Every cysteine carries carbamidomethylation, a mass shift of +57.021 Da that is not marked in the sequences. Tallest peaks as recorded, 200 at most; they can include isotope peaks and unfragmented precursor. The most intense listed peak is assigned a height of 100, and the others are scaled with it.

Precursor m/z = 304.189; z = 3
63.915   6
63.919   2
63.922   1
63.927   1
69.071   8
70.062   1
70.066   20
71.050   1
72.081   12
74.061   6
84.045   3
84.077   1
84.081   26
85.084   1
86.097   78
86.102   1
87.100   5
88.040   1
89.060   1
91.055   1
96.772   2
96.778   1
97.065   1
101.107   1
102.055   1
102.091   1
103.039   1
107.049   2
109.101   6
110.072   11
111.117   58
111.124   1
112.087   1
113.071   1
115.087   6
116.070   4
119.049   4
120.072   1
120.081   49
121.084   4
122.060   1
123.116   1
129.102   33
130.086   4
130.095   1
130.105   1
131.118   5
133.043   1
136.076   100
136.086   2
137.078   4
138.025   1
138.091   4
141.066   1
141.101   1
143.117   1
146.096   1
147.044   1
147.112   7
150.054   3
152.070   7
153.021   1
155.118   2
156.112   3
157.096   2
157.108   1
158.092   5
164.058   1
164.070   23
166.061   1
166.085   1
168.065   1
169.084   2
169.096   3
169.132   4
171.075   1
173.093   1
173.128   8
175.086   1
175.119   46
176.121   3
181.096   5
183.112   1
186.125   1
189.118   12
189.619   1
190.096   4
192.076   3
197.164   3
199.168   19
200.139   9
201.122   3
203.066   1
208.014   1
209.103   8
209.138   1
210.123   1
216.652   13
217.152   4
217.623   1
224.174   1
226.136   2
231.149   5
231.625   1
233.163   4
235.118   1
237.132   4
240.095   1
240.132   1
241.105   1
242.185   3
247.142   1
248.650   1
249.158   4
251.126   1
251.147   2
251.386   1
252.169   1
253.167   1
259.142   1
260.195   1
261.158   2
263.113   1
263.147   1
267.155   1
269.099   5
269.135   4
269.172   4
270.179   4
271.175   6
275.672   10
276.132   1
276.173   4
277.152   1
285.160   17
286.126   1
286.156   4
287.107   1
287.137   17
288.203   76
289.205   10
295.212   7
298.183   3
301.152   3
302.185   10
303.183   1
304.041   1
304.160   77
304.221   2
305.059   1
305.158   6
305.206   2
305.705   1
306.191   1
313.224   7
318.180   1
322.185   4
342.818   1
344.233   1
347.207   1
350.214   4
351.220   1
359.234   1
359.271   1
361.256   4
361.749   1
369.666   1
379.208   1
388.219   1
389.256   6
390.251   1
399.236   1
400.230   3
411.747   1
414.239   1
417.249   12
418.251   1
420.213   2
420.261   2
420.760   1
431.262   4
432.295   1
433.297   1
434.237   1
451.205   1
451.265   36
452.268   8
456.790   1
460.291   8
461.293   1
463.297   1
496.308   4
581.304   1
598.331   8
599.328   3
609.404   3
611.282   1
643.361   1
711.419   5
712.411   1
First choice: AKLFYLR
Probability: 99%
Alternatives: none in contention
Mods: none
Chemical formula: C45H71N11O9
Calculated monoisotopic mass: 909.5436 Da
Marked peaks:
* 84.081 = immonium K-NH3
* 85.084 = immonium K-NH3 isotope
* 86.097 = immonium L/I
* 87.100 = immonium L/I isotope
* 101.107 = immonium K
* 112.087 = immonium R-NH3
* 120.081 = immonium F
* 121.084 = immonium F isotope
* 136.076 = immonium Y
* 137.078 = immonium Y isotope
* 157.108 = y1-H2O
* 158.092 = y1-NH3
* 175.119 = y1
* 176.121 = y1 isotope
* 183.112 = b2-NH3
* 200.139 = b2
* 217.623 = y3-NH3^2+
* 226.136 = y3^2+
* 233.163 = internal-LF-CO
* 242.185 = internal-KL
* 249.158 = internal-YL-CO
* 261.158 = internal-LF
* 271.175 = y2-NH3
* 277.152 = internal-YL
* 288.203 = y2
* 289.205 = y2 isotope
* 295.212 = b3-H2O
* 298.183 = precursor-H2O^3+
* 313.224 = b3
* 389.256 = internal-KLF
* 411.747 = y6-NH3^2+
* 420.261 = y6^2+
* 420.760 = y6^2+ isotope
* 432.295 = a4
* 434.237 = y3-NH3
* 451.265 = y3
* 452.268 = y3 isotope
* 460.291 = b4
* 461.293 = b4 isotope
* 581.304 = y4-NH3
* 598.331 = y4
* 711.419 = y5

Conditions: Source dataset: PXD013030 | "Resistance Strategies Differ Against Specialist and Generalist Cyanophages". Recorded for this sample: organism: Synechococcus; treatment: cyanophage infection. The digestion used trypsin. Fragmentation: HCD; instrument: Q Exactive.